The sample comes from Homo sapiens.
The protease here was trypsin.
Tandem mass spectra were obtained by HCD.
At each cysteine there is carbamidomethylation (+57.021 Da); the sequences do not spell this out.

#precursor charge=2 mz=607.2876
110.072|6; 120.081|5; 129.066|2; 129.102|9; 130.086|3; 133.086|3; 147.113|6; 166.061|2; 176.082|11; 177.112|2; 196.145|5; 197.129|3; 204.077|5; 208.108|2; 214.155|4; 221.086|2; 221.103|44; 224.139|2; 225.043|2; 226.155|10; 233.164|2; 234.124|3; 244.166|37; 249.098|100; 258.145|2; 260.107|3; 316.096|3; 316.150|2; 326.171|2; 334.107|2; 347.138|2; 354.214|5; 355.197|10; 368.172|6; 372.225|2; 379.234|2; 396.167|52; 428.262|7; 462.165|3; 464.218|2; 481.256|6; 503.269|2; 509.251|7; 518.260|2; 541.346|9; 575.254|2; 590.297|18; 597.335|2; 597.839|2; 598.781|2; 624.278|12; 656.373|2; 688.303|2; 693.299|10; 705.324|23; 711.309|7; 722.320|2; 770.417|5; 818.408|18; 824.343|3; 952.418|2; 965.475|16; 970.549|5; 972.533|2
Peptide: (-17.03)-QHFLDSMQPK [near certain]
Elemental formula: C54H80N14O16S
Monoisotopic mass: 1212.5597 Da
Error: +0.7 ppm
Intensity explained: 81%
Organism: Homo sapiens
Neutral mass: 1212.561 Da
Marked peaks: imm(H) at 110.072, imm(F) at 120.081, y1-18 at 129.102, y1-17 at 130.086, y1 at 147.113, a2 at 221.103, y2-18 at 226.155, y2 at 244.166, b2 at 249.098, int MQ at 260.107, int DSM-18 at 316.096, int LDS at 316.150, int DSM at 334.107, int SMQ at 347.138, y3-18 at 354.214, y3-17 at 355.197, a3 at 368.172, y3 at 372.225, b3 at 396.167, int DSMQ at 462.165, a4 at 481.256, y4 at 503.269, b4 at 509.251, y5 at 590.297, b5 at 624.278, y6-17 at 688.303, b6-18 at 693.299, y6 at 705.324, b6 at 711.309, y7 at 818.408, b7-18 at 824.343, y8 at 965.475